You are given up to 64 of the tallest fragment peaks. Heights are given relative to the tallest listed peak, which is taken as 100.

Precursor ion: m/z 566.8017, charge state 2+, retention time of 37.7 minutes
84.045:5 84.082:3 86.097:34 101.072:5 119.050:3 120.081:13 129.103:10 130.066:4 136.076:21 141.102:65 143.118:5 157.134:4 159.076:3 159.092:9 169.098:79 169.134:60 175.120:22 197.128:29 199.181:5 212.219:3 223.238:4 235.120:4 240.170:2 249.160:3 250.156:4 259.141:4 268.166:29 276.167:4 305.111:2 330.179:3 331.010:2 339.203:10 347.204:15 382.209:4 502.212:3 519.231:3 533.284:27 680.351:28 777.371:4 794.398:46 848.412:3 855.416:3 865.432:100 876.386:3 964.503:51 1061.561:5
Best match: APVANFWATR (confident)
Formula: C53H77N15O13
Calculated monoisotopic mass: 1131.5825 Da
Precursor mass error: +5.6 ppm
Cleavages seen: 9 of 9
Taxon: Sordaria macrospora
Precursor neutral mass: 1131.589 Da
Order not fixed by the main ion series: none
Annotated peaks: {"120.081": "immonium F", "141.102": "a2", "159.092": "immonium W", "169.098": "b2", "169.134": "int PV-CO", "175.120": "y1", "197.128": "int PV", "240.170": "a3", "250.156": "b3-H2O", "259.141": "y2-NH3", "268.166": "b3", "276.167": "y2", "330.179": "y3-NH3", "339.203": "b4", "347.204": "y3", "382.209": "int PVAN", "533.284": "y4", "680.351": "y5", "777.371": "y6-NH3", "794.398": "y6", "848.412": "y7-NH3", "865.432": "y7", "964.503": "y8", "1061.561": "y9"}

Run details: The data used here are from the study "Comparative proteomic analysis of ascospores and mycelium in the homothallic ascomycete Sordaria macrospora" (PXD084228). Source species: Sordaria macrospora. Conditions of this sample: genotype: wild type; medium: SWG medium. Peptides were produced with trypsin as the protease. Note that the data were acquired on Q Exactive HF with HCD fragmentation.